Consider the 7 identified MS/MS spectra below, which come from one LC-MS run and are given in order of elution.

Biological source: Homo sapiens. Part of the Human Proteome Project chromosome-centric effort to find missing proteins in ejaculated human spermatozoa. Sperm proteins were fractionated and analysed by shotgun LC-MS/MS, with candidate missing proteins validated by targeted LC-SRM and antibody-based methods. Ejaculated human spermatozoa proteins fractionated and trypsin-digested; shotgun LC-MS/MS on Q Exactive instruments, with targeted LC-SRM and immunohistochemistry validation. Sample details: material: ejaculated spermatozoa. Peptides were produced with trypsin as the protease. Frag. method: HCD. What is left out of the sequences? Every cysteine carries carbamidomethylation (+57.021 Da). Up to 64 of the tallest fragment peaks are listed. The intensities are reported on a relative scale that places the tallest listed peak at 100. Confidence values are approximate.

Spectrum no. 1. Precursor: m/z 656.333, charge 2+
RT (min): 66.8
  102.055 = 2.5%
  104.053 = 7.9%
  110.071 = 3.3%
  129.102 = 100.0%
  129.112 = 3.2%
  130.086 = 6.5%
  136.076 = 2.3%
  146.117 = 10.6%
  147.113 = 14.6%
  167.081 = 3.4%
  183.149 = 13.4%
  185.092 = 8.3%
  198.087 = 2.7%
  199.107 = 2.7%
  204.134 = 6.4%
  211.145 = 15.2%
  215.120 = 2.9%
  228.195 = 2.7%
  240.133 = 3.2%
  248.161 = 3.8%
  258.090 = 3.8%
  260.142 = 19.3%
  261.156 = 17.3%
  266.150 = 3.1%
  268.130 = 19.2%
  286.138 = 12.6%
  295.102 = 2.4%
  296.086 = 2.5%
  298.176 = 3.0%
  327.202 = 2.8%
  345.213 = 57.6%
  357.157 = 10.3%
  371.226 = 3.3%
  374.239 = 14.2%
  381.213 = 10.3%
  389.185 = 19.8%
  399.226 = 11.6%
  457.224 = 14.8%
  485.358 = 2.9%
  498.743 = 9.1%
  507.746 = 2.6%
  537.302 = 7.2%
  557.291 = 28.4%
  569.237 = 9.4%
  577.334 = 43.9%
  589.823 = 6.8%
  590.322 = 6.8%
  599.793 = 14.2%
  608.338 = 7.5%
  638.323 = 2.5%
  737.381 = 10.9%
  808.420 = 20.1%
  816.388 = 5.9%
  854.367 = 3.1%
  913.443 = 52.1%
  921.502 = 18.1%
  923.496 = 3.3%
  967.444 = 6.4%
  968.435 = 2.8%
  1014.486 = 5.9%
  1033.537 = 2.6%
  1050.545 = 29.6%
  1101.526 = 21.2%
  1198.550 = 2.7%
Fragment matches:
y(1)-H2O: 129.10
y(1)-NH3: 130.09
y(1): 147.11
a(2): 183.15
b(2): 211.15
y(2): 248.16
int(PST-H2O): 268.13
int(PST): 286.14
b(3): 298.18
y(3)-H2O: 327.20
y(3): 345.21
int(PCV): 357.16
a(4): 371.23
b(4)-H2O: 381.21
b(4): 399.23
y(8)++: 457.22
y(9)-H2O++: 498.74
y(9)++: 507.75
y(5): 557.29
int(PCVPD): 569.24
y(11)++: 599.79
y(7): 816.39
y(8): 913.44
b(9): 967.44
y(9): 1014.49
y(10): 1101.53
ID: LPSTPCVPDPTK (confidence 99%)
Protein match: Axonemal dynein light intermediate polypeptide 1 (DNALI1, O14645) | Protein positions: 52-63

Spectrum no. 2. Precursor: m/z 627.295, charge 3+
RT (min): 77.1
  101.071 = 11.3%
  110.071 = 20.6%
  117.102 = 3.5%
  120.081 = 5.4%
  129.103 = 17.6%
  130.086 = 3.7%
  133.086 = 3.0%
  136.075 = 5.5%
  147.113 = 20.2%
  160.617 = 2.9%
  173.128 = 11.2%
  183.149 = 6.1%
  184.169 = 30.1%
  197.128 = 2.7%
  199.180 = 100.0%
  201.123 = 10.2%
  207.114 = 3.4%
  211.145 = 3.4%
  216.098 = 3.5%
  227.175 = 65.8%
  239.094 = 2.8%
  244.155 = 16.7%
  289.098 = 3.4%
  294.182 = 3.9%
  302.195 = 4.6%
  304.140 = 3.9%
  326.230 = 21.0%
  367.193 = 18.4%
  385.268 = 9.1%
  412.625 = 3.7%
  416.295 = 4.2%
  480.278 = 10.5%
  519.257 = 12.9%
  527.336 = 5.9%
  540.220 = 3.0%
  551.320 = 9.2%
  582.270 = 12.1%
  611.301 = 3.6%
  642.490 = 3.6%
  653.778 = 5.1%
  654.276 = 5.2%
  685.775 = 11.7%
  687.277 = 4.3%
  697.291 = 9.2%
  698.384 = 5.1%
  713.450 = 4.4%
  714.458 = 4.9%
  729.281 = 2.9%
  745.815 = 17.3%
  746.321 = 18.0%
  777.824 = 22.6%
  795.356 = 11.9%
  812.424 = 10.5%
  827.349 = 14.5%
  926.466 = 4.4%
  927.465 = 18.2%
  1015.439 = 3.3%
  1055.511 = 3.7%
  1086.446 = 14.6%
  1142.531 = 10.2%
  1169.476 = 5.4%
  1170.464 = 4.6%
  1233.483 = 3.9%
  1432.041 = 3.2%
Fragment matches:
Imm-Q: 101.07
Imm-H: 110.07
Imm-F: 120.08
y(1)-H2O: 129.10
y(1)-NH3: 130.09
y(1): 147.11
int(VP): 197.13
a(2): 199.18
b(2): 227.18
int(CQ): 289.10
y(2): 294.18
int(PSHM[+15.9949]A): 540.22
y(4): 582.27
y(10)-CH4SO++: 653.78
y(10)-CH4SO++ 13C: 654.28
y(10)++: 685.78
y(11)-CH4SO++: 697.29
y(11)++: 729.28
y(12)-CH4SO++: 745.82
y(12)-CH4SO++ 13C: 746.32
y(12)++: 777.82
y(13)-CH4SO++: 795.36
y(13)++: 827.35
y(8): 1086.45
y(9): 1233.48
ID: LIVPSHM[+15.9949]ACCLCQFK (confidence 99%)
Protein match: Leucine-rich repeat-containing protein 37A3 (LRRC37A3, O60309) | Protein positions: 1018-1032

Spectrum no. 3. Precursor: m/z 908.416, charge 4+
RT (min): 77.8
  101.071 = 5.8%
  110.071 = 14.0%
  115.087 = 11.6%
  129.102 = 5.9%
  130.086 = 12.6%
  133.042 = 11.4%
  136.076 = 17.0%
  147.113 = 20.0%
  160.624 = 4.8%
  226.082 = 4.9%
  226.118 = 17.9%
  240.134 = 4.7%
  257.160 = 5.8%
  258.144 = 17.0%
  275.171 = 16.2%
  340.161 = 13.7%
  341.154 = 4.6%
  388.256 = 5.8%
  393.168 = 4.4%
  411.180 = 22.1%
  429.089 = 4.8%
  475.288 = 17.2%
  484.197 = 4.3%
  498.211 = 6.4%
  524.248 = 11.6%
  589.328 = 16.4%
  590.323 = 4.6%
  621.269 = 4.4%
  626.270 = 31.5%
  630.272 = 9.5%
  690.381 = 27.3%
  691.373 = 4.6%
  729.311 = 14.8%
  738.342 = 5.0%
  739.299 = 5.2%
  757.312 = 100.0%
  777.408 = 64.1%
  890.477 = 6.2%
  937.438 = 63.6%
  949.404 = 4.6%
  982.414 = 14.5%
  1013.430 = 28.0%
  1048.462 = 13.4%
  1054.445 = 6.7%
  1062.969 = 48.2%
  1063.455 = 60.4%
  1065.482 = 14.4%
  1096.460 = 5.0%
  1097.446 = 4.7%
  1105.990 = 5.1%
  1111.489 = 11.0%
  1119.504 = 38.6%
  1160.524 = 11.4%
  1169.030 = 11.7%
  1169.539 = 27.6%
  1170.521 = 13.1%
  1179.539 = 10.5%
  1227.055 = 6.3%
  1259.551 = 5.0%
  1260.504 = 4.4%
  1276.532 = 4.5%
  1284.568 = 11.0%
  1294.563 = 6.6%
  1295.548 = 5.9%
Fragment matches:
Imm-Q: 101.07
Imm-H: 110.07
y(1)-H2O: 129.10
y(1)-NH3: 130.09
a(1): 133.04
Imm-Y: 136.08
y(1): 147.11
int(PQ): 226.12
y(2)-H2O: 257.16
y(2)-NH3: 258.14
y(2): 275.17
int(PQN): 340.16
y(3): 388.26
b(3)-H2O: 393.17
b(3): 411.18
y(4): 475.29
b(4): 498.21
y(9)-H2O++: 524.25
y(5): 589.33
b(11)-H2O++: 621.27
b(6): 626.27
b(11)++: 630.27
y(6): 690.38
a(7): 729.31
b(7)-H2O: 739.30
b(7): 757.31
y(7): 777.41
y(8): 937.44
b(9): 982.41
b(18)++: 1013.43
y(9)-NH3: 1048.46
b(19)-NH3++: 1054.45
b(19)++: 1062.97
y(9): 1065.48
b(10): 1096.46
b(20)++: 1119.50
b(21)-NH3++: 1160.52
b(21)++: 1169.03
b(21)++ 13C: 1169.54
y(10): 1179.54
y(11): 1294.56
ID: CIHSGAMPQNYQDSLGHEVIVN[+0.9840]NQCSTNSLQK (confidence 85%) / CIHSGAMPQNYQDSLGHEVIVNN[+0.9840]QCSTNSLQK (confidence 10%)
Too few site-determining ions to place the modification firmly.
Protein match: A-kinase anchor protein 4 (AKAP4, Q5JQC9) | Protein positions: 741-772

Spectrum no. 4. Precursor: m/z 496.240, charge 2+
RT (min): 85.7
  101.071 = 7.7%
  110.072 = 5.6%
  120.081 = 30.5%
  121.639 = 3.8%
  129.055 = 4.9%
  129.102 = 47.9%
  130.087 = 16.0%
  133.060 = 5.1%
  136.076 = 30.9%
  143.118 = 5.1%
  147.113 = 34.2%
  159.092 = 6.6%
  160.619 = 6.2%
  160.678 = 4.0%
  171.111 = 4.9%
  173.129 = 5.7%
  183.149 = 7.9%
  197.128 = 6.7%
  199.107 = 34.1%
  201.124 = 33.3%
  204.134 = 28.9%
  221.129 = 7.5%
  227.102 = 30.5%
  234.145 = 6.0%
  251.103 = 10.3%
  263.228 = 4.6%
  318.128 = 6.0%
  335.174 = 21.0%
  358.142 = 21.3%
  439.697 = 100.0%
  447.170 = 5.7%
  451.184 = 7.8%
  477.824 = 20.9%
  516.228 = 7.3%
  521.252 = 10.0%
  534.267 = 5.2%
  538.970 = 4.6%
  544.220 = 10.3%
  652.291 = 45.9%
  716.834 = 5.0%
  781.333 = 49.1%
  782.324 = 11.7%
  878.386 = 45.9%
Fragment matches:
y(1)-H2O: 129.10
y(1)-NH3: 130.09
y(1): 147.11
Imm-W: 159.09
a(2): 183.15
int(PE-CO): 199.11
y(2): 204.13
int(PE): 227.10
int(MW): 318.13
y(3): 335.17
int(PEM): 358.14
y(7)++: 439.70
int(EMW): 447.17
y(4): 521.25
int(PEMW): 544.22
y(5): 652.29
y(6): 781.33
y(7): 878.39
ID: IPEMWMGK (confidence 99%)
Protein match: Dynein axonemal heavy chain 7 (DNAH7, Q8WXX0) | Protein positions: 3832-3839

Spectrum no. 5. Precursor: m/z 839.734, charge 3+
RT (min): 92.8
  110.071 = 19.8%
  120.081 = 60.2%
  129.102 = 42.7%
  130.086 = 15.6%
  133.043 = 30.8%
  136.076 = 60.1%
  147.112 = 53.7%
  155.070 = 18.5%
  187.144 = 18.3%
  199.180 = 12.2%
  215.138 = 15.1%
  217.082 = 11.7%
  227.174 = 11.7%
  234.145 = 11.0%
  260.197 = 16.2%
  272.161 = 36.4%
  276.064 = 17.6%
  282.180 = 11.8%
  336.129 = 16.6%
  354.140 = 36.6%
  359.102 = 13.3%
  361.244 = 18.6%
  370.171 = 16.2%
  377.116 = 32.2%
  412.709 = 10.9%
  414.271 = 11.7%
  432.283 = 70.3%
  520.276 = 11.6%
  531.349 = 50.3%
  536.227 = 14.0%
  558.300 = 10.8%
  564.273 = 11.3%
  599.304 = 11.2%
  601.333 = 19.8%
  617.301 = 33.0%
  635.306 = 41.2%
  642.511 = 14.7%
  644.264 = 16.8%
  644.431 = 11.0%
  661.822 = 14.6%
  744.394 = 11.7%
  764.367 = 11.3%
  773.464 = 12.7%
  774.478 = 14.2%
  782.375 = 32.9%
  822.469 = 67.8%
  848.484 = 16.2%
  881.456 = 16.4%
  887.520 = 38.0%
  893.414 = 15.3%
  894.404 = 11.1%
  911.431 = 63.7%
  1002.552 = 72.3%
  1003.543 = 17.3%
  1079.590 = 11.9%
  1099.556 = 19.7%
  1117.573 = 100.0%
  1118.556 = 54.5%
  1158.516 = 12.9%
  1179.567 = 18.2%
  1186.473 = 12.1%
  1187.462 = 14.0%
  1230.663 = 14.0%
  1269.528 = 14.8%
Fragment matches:
Imm-H: 110.07
Imm-F: 120.08
y(1)-H2O: 129.10
y(1)-NH3: 130.09
Imm-C(cam): 133.04
y(1): 147.11
int(TL-CO): 187.14
int(TL): 215.14
b(2): 217.08
y(2): 260.20
int(VAT): 272.16
int(CD): 276.06
int(PLA): 282.18
b(3)-H2O: 336.13
b(3): 354.14
y(3): 361.24
y(4)-H2O: 414.27
y(4): 432.28
y(5): 531.35
b(9)++: 536.23
b(5): 564.27
b(6)-H2O: 617.30
b(6): 635.31
b(11)++: 644.26
y(6): 644.43
b(7)-H2O: 764.37
y(7): 773.46
b(7): 782.38
y(8): 887.52
b(8)-H2O: 893.41
b(8): 911.43
y(9): 1002.55
y(10)-H2O: 1099.56
y(10): 1117.57
b(10): 1186.47
y(11): 1230.66
b(11)-H2O: 1269.53
ID: ESHPLAFECDTLDN[+0.9840]NEIVATIK (confidence 95%)
Protein match: Sperm acrosome membrane-associated protein 1 (SPACA1, Q9HBV2) | Protein positions: 175-196

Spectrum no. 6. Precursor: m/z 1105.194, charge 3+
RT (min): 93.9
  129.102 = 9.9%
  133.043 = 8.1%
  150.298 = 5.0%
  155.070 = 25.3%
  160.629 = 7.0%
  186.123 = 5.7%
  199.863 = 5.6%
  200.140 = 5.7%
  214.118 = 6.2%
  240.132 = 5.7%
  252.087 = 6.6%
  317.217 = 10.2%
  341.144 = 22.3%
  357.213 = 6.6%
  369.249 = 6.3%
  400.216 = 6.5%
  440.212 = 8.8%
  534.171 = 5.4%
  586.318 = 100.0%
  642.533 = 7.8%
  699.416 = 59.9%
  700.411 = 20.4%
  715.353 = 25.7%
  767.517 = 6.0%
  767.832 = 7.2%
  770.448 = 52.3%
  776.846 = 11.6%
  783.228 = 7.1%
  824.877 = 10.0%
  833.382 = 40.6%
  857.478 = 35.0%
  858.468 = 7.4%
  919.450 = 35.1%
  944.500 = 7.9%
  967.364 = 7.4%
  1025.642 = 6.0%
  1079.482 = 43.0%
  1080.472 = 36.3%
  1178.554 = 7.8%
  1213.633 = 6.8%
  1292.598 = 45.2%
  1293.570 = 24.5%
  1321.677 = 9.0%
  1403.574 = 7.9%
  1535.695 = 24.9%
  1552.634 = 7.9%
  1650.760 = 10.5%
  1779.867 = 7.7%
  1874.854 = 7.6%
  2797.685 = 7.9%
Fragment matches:
y(1)-H2O: 129.10
Imm-C(cam): 133.04
int(VN-CO): 186.12
int(VN): 214.12
int(PDQ): 341.14
y(3)-NH3: 357.21
int(SVNV): 400.22
int(PDQV): 440.21
y(5): 586.32
b(6): 699.42
y(6): 715.35
b(14)-H2O++: 767.83
b(7): 770.45
b(14)++: 776.85
b(15)-NH3++: 824.88
b(15)++: 833.38
b(8): 857.48
y(8): 919.45
b(9): 944.50
y(9): 1079.48
y(10): 1178.55
y(11): 1292.60
y(14): 1535.70
ID: TTNRILASSCCSSNILGSVNVCGFEPDQVK (confidence 90%)
Protein match: Outer dense fiber protein 1 (ODF1, Q14990) | Protein positions: 111-140

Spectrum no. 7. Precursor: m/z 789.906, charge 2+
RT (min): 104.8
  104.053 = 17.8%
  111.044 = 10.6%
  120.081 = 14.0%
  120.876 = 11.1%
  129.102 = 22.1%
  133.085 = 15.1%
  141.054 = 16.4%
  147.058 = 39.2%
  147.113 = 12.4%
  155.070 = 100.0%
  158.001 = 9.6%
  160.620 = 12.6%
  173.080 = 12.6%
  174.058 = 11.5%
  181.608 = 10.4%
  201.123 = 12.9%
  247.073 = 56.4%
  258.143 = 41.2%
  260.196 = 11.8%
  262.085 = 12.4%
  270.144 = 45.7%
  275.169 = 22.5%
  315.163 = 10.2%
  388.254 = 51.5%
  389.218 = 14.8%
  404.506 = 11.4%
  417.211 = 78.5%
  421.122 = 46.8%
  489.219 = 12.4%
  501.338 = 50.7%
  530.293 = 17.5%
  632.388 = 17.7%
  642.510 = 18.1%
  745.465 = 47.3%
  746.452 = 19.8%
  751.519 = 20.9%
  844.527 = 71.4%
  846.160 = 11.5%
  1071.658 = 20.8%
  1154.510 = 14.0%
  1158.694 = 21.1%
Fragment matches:
Imm-M: 104.05
y(1)-H2O: 129.10
a(1): 147.06
y(1): 147.11
int(DM): 247.07
y(2)-NH3: 258.14
a(2): 262.09
y(2): 275.17
y(3): 388.25
b(3): 421.12
y(4): 501.34
y(5): 632.39
y(6): 745.47
y(7): 844.53
y(9): 1071.66
y(10): 1158.69
ID: [+43.0058]-MDMSNIVLMLIQK (confidence 99%)
Protein match: A-kinase anchor protein 4 (AKAP4, Q5JQC9) | Protein positions: 624-636